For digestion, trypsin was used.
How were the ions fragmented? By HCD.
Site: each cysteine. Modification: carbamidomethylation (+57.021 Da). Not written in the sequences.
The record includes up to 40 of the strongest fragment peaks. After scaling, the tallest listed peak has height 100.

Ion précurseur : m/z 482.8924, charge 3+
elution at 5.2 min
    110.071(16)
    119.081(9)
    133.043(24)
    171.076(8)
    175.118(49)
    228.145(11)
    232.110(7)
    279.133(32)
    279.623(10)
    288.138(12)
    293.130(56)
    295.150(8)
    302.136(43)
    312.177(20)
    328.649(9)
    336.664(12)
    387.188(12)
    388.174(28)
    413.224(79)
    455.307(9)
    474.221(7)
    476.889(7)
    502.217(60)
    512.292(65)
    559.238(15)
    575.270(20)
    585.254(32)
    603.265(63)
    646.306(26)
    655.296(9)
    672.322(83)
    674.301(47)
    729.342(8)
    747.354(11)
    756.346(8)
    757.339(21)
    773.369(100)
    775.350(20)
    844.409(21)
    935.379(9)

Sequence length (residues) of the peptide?
The peptide is 12 residues long.

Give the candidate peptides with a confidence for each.
RACNTATCVTHR
Confidence: very strong

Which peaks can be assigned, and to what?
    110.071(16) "imm H"
    119.081(9) "none"
    133.043(24) "imm C(cam)"
    171.076(8) "none"
    175.118(49) "y1"
    228.145(11) "b2"
    232.110(7) "none"
    279.133(32) "none"
    279.623(10) "none"
    288.138(12) "none"
    293.130(56) "b5-H2O(2+)"
    295.150(8) "y2-NH3"
    302.136(43) "b5(2+)"
    312.177(20) "y2"
    328.649(9) "b6-H2O(2+)"
    336.664(12) "y5(2+)"
    387.188(12) "y6(2+)"
    388.174(28) "b3"
    413.224(79) "y3"
    455.307(9) "none"
    474.221(7) "a4"
    476.889(7) "p-H2O(3+)"
    502.217(60) "b4"
    512.292(65) "y4"
    559.238(15) "none"
    575.270(20) "a5"
    585.254(32) "b5-H2O"
    603.265(63) "b5"
    646.306(26) "a6"
    655.296(9) "y5-NH3"
    672.322(83) "y5"
    674.301(47) "b6"
    729.342(8) "none"
    747.354(11) "a7"
    756.346(8) "y6-NH3"
    757.339(21) "b7-H2O"
    773.369(100) "y6"
    775.350(20) "b7"
    844.409(21) "y7"
    935.379(9) "b8"

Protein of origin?
Calcitonin gene-related peptide 2 (CALCB, P10092), residues 81 to 92.

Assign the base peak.
Peak at m/z 773.369, assigned y6: the last 6 residues (TCVTHR), charge 1+.

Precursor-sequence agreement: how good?
m/z calculated: 482.8945. Resulting error: -4.3 ppm.